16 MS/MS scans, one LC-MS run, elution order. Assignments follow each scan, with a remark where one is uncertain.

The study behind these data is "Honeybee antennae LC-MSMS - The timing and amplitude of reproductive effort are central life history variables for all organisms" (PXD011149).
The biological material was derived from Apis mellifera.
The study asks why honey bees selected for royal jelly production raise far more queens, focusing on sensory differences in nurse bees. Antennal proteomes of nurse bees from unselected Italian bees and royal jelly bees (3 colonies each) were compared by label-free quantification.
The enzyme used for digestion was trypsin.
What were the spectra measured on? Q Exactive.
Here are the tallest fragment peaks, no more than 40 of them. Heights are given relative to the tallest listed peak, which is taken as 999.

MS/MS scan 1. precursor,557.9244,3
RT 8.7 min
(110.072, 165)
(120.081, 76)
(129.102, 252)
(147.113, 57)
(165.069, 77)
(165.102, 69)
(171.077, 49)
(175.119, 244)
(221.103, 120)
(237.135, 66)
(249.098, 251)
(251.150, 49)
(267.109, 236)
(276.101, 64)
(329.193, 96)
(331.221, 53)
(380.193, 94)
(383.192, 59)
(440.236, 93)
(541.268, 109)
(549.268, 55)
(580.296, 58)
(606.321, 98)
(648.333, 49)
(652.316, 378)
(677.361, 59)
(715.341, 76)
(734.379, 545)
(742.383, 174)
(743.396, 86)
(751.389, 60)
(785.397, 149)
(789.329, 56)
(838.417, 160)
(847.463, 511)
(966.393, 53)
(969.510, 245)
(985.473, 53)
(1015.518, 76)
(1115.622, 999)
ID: not identified

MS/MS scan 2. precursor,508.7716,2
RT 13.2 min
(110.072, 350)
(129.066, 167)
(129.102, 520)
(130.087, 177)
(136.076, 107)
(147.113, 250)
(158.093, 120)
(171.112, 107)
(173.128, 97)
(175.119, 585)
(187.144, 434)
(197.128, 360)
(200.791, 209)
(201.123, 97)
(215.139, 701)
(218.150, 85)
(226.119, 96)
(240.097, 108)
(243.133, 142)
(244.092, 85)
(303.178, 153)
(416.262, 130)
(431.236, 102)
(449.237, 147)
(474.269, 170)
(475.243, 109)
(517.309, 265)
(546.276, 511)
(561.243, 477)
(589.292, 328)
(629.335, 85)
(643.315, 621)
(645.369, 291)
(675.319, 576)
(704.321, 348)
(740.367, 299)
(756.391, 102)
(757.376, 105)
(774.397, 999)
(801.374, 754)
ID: ELEQTIQR
Assignment confidence: 0.95
Other candidates: none
Modifications: none | Mass error: -1.2 ppm | Explained intensity: 21% | Organism: Apis mellifera
Peak annotations:
158.09: y1-NH3
175.12: y1
215.14: a2
243.13: b2
303.18: y2
416.26: y3
517.31: y4
645.37: y5

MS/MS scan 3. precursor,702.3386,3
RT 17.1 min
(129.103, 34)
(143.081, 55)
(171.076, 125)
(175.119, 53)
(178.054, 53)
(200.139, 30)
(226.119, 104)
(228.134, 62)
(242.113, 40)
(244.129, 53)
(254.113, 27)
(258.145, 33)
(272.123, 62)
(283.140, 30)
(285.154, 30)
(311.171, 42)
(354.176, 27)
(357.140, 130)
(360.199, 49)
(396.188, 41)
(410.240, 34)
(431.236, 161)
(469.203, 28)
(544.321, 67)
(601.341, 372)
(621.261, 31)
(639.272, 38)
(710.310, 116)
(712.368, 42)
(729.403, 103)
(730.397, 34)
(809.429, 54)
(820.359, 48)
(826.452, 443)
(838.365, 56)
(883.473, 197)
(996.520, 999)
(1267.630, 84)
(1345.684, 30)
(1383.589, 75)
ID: unknown

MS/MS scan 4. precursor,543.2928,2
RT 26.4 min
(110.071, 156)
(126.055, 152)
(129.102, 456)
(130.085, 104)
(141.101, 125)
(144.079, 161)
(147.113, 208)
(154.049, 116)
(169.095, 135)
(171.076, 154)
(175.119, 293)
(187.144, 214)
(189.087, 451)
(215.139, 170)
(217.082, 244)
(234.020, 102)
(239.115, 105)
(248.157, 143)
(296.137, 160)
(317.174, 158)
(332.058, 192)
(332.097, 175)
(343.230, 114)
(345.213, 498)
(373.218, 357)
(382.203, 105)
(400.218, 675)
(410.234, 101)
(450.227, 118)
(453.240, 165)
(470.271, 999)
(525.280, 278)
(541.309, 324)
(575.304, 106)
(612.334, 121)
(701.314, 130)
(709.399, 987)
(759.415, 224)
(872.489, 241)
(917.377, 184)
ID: not identified

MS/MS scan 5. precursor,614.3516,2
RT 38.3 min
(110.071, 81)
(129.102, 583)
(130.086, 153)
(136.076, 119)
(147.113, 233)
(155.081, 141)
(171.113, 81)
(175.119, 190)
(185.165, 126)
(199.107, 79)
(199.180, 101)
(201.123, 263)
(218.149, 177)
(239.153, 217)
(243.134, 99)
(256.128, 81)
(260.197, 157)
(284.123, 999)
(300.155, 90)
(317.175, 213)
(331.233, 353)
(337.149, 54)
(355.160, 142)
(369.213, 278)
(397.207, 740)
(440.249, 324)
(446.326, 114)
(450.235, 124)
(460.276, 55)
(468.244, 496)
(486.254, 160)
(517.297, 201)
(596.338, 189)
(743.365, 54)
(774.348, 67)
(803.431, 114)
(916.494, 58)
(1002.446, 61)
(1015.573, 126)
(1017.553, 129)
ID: LPTLDTAALNAK
Assignment confidence: 0.90
Other candidates: none
Modifications: none | Mass error: +1.3 ppm | Explained intensity: 21% | Organism: Apis mellifera
Peak annotations:
129.10: y1-H2O
130.09: y1-NH3
147.11: y1
201.12: y2-NH3
218.15: y2
803.43: y8
916.49: y9
1017.55: y10

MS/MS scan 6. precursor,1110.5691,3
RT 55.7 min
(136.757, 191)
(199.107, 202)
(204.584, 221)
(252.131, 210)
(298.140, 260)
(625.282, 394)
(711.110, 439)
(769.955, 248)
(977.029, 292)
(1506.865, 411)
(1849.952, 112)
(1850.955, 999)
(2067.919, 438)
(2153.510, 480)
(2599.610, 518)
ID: TPEPAEPTAQSGVITPC(cam)SPALAGLRPVSAPETK
Assignment confidence: 0.60
Other candidates: none
Peak annotations:
199.11: b2
298.14: internal EPA
625.28: b6
1506.87: y15
1850.96: y18

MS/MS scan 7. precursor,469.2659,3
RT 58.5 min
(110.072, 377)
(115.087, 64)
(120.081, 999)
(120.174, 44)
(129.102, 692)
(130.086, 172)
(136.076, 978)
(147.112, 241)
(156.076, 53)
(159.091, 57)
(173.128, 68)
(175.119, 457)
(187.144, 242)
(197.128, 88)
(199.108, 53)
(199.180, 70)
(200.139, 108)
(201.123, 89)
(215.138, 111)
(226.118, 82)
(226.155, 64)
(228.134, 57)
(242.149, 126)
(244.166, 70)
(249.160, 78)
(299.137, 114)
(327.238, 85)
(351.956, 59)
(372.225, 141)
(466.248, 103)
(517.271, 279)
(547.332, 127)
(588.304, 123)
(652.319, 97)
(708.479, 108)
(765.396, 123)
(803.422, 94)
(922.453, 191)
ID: no confident match

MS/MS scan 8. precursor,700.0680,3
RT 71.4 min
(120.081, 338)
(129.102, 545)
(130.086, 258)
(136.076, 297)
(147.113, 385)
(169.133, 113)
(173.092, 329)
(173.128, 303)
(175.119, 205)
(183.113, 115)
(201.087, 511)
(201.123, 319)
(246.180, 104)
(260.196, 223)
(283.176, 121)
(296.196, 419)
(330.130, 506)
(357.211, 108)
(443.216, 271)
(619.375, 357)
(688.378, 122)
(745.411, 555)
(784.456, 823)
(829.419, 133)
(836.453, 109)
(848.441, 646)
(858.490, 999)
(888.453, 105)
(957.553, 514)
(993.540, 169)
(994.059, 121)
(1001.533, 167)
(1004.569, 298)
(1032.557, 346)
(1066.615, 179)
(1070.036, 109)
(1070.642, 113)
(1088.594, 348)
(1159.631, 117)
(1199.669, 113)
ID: not identified
Some peaks fit a peptide that may have been co-isolated: AEELVLGDVVEVK, 2+, precursor 700.39. Ions: y1 147.11, b2 201.09, y2 246.18, b3 330.13, b4 443.22, y7 745.41, y8 858.49, y10 1070.64

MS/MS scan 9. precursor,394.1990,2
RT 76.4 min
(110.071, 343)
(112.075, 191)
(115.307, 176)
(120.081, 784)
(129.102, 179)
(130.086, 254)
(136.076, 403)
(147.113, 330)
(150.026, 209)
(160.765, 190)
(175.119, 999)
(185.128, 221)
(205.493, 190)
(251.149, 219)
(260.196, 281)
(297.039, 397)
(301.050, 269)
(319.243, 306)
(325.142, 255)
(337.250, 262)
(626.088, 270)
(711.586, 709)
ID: unknown

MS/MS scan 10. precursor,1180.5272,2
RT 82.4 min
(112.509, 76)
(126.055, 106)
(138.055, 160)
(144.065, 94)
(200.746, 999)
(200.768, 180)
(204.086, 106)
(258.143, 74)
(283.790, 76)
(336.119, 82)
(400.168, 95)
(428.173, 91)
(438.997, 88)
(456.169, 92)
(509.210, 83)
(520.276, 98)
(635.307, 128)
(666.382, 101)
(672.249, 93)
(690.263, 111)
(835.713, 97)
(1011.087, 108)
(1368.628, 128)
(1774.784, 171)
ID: VSDGNLGYDALNDEYVDMIEK
Assignment confidence: 0.60
Other candidates: none
Peak annotations:
258.14: y2-H2O
336.12: internal GYD
456.17: b5-NH3
509.21: internal YVDM
520.28: y4
635.31: y5
1368.63: y11
1774.78: y15

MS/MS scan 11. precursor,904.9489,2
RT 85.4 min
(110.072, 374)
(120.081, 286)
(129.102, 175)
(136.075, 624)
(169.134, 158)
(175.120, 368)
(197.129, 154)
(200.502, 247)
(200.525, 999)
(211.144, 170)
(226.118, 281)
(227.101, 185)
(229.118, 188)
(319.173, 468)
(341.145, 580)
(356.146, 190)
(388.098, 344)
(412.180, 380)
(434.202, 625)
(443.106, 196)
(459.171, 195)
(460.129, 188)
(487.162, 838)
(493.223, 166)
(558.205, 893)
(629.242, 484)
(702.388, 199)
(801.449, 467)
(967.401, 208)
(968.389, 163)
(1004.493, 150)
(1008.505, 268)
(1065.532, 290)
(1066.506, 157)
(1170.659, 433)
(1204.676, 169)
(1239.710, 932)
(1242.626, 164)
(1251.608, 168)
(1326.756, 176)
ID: LDIDTWGPQTWSVYK
Assignment confidence: 0.80
Other candidates: none
Peak annotations:
129.10: y1-H2O
136.08: imm(Y)
229.12: b2
1008.51: y8
1065.53: y9
1251.61: y10

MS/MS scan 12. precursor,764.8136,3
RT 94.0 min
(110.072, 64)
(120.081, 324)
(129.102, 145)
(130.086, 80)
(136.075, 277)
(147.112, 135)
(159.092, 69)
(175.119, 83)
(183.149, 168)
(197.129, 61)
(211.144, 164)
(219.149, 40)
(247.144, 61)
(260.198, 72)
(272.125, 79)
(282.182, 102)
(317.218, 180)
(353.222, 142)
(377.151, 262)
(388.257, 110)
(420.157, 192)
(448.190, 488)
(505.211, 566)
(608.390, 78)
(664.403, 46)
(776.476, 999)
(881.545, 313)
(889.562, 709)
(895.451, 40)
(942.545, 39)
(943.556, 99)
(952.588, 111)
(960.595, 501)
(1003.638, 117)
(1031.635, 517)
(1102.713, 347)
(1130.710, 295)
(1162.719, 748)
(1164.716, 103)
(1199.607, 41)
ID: no reliable match

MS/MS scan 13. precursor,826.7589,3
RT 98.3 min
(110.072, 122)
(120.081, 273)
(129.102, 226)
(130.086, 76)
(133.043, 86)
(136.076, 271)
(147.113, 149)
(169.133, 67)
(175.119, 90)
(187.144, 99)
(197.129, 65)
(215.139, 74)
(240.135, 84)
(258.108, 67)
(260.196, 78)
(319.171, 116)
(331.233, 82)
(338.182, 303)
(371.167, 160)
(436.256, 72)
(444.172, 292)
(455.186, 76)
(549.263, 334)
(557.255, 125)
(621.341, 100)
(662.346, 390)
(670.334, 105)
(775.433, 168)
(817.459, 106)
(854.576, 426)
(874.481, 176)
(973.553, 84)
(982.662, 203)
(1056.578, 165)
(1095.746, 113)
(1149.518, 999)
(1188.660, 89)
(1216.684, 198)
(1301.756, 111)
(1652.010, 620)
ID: RFFGLPVGVTAAIPTSENPADYR
Assignment confidence: 0.90
Other candidates: none
Modifications: none | Mass error: -6.2 ppm | Explained intensity: 37% | Organism: Apis mellifera
Peak annotations:
120.08: imm(F)
136.08: imm(Y)
175.12: y1
338.18: y2
621.34: b5
817.46: b7
874.48: b8
973.55: b9
1056.58: b10-H2O
1149.52: y10
1216.68: b12

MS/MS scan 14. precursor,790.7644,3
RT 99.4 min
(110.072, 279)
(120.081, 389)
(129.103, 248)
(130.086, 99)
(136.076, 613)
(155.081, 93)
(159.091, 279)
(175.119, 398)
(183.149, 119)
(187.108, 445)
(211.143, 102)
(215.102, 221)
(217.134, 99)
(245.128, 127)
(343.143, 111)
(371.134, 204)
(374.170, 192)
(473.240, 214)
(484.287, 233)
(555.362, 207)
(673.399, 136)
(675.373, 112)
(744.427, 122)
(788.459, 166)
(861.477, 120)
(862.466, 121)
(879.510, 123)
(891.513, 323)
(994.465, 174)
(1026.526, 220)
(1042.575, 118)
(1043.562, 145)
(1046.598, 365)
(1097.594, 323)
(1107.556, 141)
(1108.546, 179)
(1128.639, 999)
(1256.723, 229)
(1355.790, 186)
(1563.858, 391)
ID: DVAEGADMLIVKPGLPYLDVVR
Assignment confidence: 0.90
Other candidates: none
Modifications: none | Mass error: +2.1 ppm | Explained intensity: 37% | Organism: Apis mellifera
Peak annotations:
136.08: imm(Y)
175.12: y1
187.11: a2
215.10: b2
473.24: internal DMLI
861.48: y7
1128.64: y10
1256.72: y11
1355.79: y12

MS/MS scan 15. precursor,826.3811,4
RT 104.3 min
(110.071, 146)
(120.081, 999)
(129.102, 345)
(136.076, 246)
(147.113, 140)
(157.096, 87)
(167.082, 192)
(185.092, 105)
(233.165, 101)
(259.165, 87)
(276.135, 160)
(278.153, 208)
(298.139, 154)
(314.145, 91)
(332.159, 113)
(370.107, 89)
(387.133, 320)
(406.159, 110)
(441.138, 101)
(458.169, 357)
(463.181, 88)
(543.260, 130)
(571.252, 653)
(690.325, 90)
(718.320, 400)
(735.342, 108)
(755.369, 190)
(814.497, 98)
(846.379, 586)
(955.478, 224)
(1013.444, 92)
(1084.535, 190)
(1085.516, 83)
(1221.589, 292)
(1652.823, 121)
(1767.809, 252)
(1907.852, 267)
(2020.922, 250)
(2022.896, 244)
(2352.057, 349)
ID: no reliable match

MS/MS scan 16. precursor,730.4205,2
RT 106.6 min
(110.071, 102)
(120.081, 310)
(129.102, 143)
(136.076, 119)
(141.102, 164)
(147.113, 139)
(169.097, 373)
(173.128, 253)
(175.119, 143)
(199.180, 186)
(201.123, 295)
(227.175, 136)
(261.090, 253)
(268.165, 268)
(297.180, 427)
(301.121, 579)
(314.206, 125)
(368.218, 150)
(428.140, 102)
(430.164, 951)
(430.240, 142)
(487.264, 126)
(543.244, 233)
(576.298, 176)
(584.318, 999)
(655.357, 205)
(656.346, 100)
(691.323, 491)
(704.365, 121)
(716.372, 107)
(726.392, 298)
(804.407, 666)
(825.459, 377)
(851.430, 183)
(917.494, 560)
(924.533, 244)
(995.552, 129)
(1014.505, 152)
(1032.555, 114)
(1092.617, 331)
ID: unknown